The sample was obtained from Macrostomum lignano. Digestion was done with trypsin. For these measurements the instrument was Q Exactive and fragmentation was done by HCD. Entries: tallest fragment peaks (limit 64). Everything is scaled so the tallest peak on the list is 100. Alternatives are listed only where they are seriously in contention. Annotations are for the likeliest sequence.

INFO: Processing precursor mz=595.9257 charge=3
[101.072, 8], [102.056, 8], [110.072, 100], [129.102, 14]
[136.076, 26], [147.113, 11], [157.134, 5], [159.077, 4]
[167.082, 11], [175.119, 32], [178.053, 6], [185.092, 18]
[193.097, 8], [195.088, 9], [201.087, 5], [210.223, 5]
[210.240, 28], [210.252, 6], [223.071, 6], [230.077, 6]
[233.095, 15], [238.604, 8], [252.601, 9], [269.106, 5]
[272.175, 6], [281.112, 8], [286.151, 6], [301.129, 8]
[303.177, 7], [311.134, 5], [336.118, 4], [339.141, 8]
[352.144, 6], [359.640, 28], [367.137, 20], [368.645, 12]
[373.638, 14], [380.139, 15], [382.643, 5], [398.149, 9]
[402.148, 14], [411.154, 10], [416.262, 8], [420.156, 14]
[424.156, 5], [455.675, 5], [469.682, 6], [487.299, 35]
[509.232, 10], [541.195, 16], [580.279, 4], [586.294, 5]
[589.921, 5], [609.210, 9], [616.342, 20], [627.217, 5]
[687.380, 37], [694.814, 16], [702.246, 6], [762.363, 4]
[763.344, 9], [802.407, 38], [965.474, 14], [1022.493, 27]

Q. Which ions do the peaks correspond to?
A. 175.12 [y1]; 303.18 [y2]; 416.26 [y3]; 487.30 [y4]; 616.34 [y5]; 687.38 [y6]; 802.41 [y7]; 965.47 [y8]; 1022.49 [y9]; 580.28 [y10²⁺]; 694.81 [y13²⁺]; 763.34 [y14²⁺]; 509.23 [y14³⁺]; 398.15 [b3]; 627.22 [b6]; 382.64 [b7²⁺]; 411.15 [b8²⁺]; 286.15 [y2-NH3]; 380.14 [b3-H2O]; 609.21 [b6-H2O]; 373.64 [b7-H2O²⁺]; 402.15 [b8-H2O²⁺]; 541.20 [b10-H2O²⁺]; 102.06 [a1]; 233.10 [a2]; 589.92 [prec-H2O³⁺]; 195.09 [internal HG]; 201.09 [internal AE]; 230.08 [internal GGD]; 269.11 [internal MH]; 336.12 [internal GYD]; 367.14 [internal HGGD]; 101.07 [imm. Q]; 110.07 [imm. H]; 136.08 [imm. Y]

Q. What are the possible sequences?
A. EMHGGDHGYDAEALQR
Estimated probability: 99%